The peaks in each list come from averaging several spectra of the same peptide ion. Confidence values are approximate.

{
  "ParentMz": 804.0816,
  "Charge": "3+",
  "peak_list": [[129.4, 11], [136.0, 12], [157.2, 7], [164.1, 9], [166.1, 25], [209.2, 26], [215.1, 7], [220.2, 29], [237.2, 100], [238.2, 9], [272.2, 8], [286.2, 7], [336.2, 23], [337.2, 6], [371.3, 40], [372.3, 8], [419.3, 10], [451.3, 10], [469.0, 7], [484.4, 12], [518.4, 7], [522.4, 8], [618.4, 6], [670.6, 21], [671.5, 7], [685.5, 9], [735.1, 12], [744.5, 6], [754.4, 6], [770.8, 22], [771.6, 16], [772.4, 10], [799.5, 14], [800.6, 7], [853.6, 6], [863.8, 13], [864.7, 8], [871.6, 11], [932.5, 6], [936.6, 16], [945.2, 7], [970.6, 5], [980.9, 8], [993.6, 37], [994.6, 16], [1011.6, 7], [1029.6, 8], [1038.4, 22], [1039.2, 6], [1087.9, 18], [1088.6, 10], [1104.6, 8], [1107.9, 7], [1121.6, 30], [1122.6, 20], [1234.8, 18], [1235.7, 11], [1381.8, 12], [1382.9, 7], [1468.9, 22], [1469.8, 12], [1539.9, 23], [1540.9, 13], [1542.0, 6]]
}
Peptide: VHVDAYSVASFIQGHEWIPRV, 0.99
Explained intensity: 78%
Backbone bonds with an ion: 16 of 20
Marked peaks: 209.2 [a2] | 220.2 [b2-NH3] | 237.2 [b2] | 336.2 [b3] | 371.3 [y3] | 372.3 [y3 iso1] | 451.3 [b4] | 469.0 [y7++] | 484.4 [y4] | 522.4 [b5] | 670.6 [y5] | 671.5 [y5 iso1] | 685.5 [b6] | 735.1 [y12++] | 744.5 [a7] | 754.4 [b7-H2O] | 770.8 [y13++] | 799.5 [y6] | 800.6 [y6 iso1] | 853.6 [b8-H2O] | 863.8 [y15++] | 871.6 [b8] | 936.6 [y7] | 945.2 [y16++] | 980.9 [y17++] | 993.6 [y8] | 994.6 [y8 iso1] | 1029.6 [b10] | 1038.4 [y18++] | 1087.9 [y19++] | 1104.6 [y9-NH3] | 1121.6 [y9] | 1122.6 [y9 iso1] | 1234.8 [y10] | 1235.7 [y10 iso1] | 1381.8 [y11] | 1382.9 [y11 iso1] | 1468.9 [y12] | 1469.8 [y12 iso1] | 1539.9 [y13] | 1540.9 [y13 iso1]

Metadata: Species sampled: Zea mays. The experiment used HCD for fragmentation. The fragment scans are low resolution (about ±0.5 m/z).